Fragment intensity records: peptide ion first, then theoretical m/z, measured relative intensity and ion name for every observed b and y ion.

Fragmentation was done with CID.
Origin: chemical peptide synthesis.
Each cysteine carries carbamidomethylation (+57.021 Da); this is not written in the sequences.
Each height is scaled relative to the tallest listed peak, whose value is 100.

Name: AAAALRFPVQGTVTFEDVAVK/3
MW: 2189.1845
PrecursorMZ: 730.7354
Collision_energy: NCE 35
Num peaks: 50
214.119 1 b3
246.181 4 y2
266.160 1 y5 2+
285.156 3 b4
317.218 5 y3
351.208 1 b7 2+
398.240 4 b5
399.735 2 b8 2+
404.216 1 y7 2+
416.287 4 y4
449.269 7 b9 2+
454.740 5 y8 2+
504.274 3 y9 2+
513.298 21 b10 2+
531.314 5 y5
541.809 4 b11 2+
554.341 13 b6
583.309 41 y11 2+
592.333 30 b12 2+
641.867 38 b13 2+
647.338 20 y12 2+
660.356 24 y6
692.391 48 b14 2+
696.872 2 y13 2+
701.409 16 b7
745.398 7 y14 2+
765.925 6 b15 2+
798.462 3 b8
807.425 42 y7
818.933 5 y15 2+
830.446 10 b16 2+
887.960 11 b17 2+
897.531 34 b9
908.472 100 y8
937.494 12 b18 2+
953.525 19 y17 2+
973.013 11 b19 2+
989.044 14 y18 2+
1007.541 17 y9
1022.547 50 b20 2+
1024.562 18 y19 2+
1025.589 13 b10
1082.611 2 b11
1108.589 3 y10
1165.610 15 y11
1183.658 4 b12
1282.727 2 b13
1293.668 2 y12
1383.774 1 b14
1659.885 1 b16

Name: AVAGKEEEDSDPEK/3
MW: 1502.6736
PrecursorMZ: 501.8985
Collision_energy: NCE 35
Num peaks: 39
147.113 1 y1
171.113 100 b2
187.108 1 y3 2+
214.137 1 b5 2+
242.150 13 b3
276.155 4 y2
278.658 1 b6 2+
288.137 1 y5 2+
299.171 1 b4
343.179 4 b7 2+
345.651 4 y6 2+
373.208 42 y3
407.701 13 b8 2+
410.172 3 y7 2+
427.266 1 b5
465.214 17 b9 2+
488.235 8 y4
508.730 5 b10 2+
539.215 1 y9 2+
556.309 1 b6
566.244 21 b11 2+
575.267 19 y5
603.262 6 y10 2+
614.770 4 b12 2+
631.773 77 y11 2+
667.291 11 y12 2+
679.291 8 b13 2+
685.352 5 b7
690.294 22 y6
716.826 10 y13 2+
814.394 4 b8
819.337 5 y7
929.421 1 b9
948.379 1 y8
1016.453 1 b10
1077.422 1 y9
1131.480 1 b11
1205.517 1 y10
1228.533 1 b12

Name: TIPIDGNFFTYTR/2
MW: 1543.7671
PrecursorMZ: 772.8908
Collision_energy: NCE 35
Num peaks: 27
276.167 1 y2
312.192 1 b3
417.711 1 y6 2+
425.276 1 b4
439.230 1 y3
474.732 1 y7 2+
503.243 1 y8 2+
540.278 1 y4
540.303 1 b5
597.324 1 b6
617.299 1 y10 2+
665.825 100 y11 2+
687.346 1 y5
711.367 1 b7
722.367 1 y12 2+
834.414 1 y6
858.436 1 b8
948.457 1 y7
1005.479 2 y8
1005.504 2 b9
1106.552 1 b10
1120.506 1 y9
1233.590 1 y10
1269.615 1 b11
1330.643 3 y11
1370.663 1 b12
1443.727 1 y12

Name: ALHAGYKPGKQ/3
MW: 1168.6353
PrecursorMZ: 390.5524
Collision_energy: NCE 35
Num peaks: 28
138.089 1 y2 2+
147.076 6 y1
166.600 1 y3 2+
185.128 8 b2
197.116 1 b4 2+
215.126 31 y4 2+
275.171 2 y2
279.174 4 y5 2+
307.158 1 b6 2+
322.187 16 b3
332.193 3 y3
360.706 3 y6 2+
371.206 25 b7 2+
393.224 1 b4
424.735 32 y8 2+
429.246 62 y4
450.246 2 b5
493.264 100 y9 2+
512.290 32 b10 2+
549.806 8 y10 2+
557.341 4 y5
613.309 33 b6
720.404 1 y6
741.404 7 b7
777.425 3 y7
838.457 1 b8
848.462 1 y8
895.478 1 b9

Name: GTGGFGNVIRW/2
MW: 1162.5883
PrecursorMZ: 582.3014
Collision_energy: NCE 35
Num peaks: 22
205.097 20 y1
216.098 1 b3
273.119 4 b4
344.200 2 y5 2+
361.198 71 y2
420.188 14 b5
446.245 4 y7 2+
474.282 58 y3
477.209 3 b6
480.257 33 b10 2+
503.267 34 y9 2+
553.791 13 y10 2+
573.351 100 y4
591.252 1 b7
687.394 15 y5
690.321 8 b8
744.415 70 y6
803.405 13 b9
891.484 14 y7
948.505 6 y8
959.506 37 b10
1005.526 12 y9

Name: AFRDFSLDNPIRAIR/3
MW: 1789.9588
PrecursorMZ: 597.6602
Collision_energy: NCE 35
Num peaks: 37
175.119 1 y1
188.111 1 b3 2+
219.113 1 b2
258.174 1 y4 2+
288.203 1 y2
314.716 1 y5 2+
359.240 2 y3
363.243 3 y6 2+
375.214 1 b3
420.264 100 y7 2+
476.730 1 b8 2+
477.778 1 y8 2+
490.241 3 b4
515.341 1 y4
533.751 1 b9 2+
534.320 1 y9 2+
577.836 2 y10 2+
582.278 1 b10 2+
628.425 1 y5
637.309 2 b5
651.370 11 y11 2+
708.883 9 y12 2+
716.870 2 b12 2+
724.341 2 b6
725.478 1 y6
752.389 4 b13 2+
786.934 1 y13 2+
808.931 10 b14 2+
837.425 1 b7
839.521 1 y7
860.468 1 y14 2+
952.452 34 b8
954.548 4 y8
1066.495 2 b9
1067.632 1 y9
1276.632 1 b11
1301.732 1 y11